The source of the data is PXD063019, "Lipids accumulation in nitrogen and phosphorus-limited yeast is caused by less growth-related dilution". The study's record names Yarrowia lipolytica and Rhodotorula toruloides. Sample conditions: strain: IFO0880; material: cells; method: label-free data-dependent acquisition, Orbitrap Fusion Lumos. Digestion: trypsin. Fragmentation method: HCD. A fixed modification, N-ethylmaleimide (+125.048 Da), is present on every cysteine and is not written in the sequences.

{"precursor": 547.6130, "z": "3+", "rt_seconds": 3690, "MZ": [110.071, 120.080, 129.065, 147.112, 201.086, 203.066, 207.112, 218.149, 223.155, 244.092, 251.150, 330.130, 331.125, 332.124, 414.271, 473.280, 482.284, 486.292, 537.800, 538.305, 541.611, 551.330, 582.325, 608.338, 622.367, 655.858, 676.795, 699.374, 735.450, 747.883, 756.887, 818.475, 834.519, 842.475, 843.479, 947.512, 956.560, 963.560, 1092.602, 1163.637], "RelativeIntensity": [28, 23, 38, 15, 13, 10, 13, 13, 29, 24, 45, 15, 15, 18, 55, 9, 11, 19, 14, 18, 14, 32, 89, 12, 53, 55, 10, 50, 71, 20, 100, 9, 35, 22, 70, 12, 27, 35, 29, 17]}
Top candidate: GADSFAEEVLAHPVAK
Conf.: very high, 99%
Elemental formula: C73H113N19O24 | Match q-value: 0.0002 | Observed mass: 1639.817 Da | Stretches of unproven order: G1-A2, P13-V14
Ion assignments: {"immonium H": 110.07, "immonium F": 120.08, "b2": 129.07, "y1": 147.11, "AE internal": 201.09, "DS internal": 203.07, "y2": 218.15, "b3": 244.09, "AEE internal": 330.13, "b4": 331.13, "y4": 414.27, "y9-H2O²⁺": 473.28, "y9²⁺": 482.28, "y10-H2O²⁺": 537.80, "y10-H2O²⁺ isotope": 538.31, "p-H2O³⁺": 541.61, "y5": 551.33, "y11²⁺": 582.33, "y6": 622.37, "y12²⁺": 655.86, "y13²⁺": 699.37, "y7": 735.45, "y14-H2O²⁺": 747.88, "y14²⁺": 756.89, "y8": 834.52, "y9": 963.56, "y10": 1092.60, "y11": 1163.64}